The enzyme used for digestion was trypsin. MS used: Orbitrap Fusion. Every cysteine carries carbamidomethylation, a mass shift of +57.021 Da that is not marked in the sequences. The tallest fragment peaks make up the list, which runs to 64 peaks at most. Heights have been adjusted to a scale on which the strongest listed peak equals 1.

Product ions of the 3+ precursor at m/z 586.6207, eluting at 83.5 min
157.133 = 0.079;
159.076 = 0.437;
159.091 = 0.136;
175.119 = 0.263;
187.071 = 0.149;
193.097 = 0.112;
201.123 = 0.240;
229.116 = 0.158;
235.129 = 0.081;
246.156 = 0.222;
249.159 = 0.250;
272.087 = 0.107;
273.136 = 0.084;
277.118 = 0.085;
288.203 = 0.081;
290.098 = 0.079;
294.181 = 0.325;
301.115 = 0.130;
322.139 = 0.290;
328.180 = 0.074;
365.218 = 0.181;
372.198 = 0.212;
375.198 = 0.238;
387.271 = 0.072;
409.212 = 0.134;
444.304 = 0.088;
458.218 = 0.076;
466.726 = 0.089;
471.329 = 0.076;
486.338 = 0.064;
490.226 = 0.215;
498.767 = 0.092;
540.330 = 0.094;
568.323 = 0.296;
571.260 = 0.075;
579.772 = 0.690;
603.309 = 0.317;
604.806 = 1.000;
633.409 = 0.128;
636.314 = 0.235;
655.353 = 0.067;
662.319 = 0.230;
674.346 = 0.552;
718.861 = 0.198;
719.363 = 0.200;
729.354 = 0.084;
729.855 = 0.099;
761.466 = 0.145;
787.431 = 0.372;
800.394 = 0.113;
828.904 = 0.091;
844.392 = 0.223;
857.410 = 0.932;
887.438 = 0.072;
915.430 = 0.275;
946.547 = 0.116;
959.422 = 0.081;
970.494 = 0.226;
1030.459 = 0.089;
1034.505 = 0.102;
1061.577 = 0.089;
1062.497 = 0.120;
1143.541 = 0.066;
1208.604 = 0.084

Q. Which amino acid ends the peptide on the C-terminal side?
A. It is lysine (K).

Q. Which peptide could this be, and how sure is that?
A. TGYIDPDRAQFEAFK, probability 99%

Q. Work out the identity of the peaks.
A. [(159.076, "b_2"), (294.181, "y_2"), (322.139, "b_3"), (365.218, "y_3"), (498.767, "y_8^2"), (604.806, "y_10^2"), (662.319, "y_11^2"), (718.861, "y_12^2"), (719.363, "y_12^2 isotope"), (800.394, "y_13^2"), (828.904, "y_14^2"), (1208.604, "y_10")]
Apparently also in the isolation window: RGSAPVSSDILALDEAR (3+, m/z 586.31): y_1 175.119, y_2 246.156, b_4 372.198, y_3 375.198, y_4 490.226, b_6 568.323, y_5 603.309, b_7 655.353, y_6 674.346, y_7 787.431, b_9 857.410, b_10 970.494